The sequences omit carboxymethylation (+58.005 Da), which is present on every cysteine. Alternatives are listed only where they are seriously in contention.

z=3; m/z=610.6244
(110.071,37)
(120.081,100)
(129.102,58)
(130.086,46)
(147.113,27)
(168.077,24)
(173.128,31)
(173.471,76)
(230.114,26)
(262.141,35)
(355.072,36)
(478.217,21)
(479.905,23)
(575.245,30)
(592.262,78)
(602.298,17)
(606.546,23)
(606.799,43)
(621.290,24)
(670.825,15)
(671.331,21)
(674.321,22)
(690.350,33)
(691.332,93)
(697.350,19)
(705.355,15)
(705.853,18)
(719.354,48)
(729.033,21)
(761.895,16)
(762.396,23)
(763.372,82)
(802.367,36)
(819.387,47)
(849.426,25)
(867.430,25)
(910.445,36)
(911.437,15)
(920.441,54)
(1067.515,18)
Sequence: KTCTTVAFTQVNSEDK (very strong)
Modifications: only the fixed ones
Elemental formula: C76H124N20O30S
Calculated mass: 1828.8513 Da
Mass error: +0.0 ppm
Share of listed intensity explained: 56%
Bonds covered: 8 of 15
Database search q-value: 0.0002
Order not shown by the fragments: K1-A7, S13-E14
Interpreted peaks: y1 = 147.113, y2 = 262.141, y4 = 478.217, y5 = 592.262, y6 = 691.332, y7 = 819.387, y8 = 920.441, y9 = 1067.515, b7 = 763.372, b8 = 910.445, y1-H2O = 129.102, y1-NH3 = 130.086, y7-NH3 = 802.367, b5-H2O = 575.245, b6-H2O = 674.321, internal TQ = 230.114, immonium F = 120.081

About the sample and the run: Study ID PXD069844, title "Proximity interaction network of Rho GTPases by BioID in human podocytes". Sample from Homo sapiens. The protein sample was treated with trypsin for digestion. MS instrument: Orbitrap Fusion.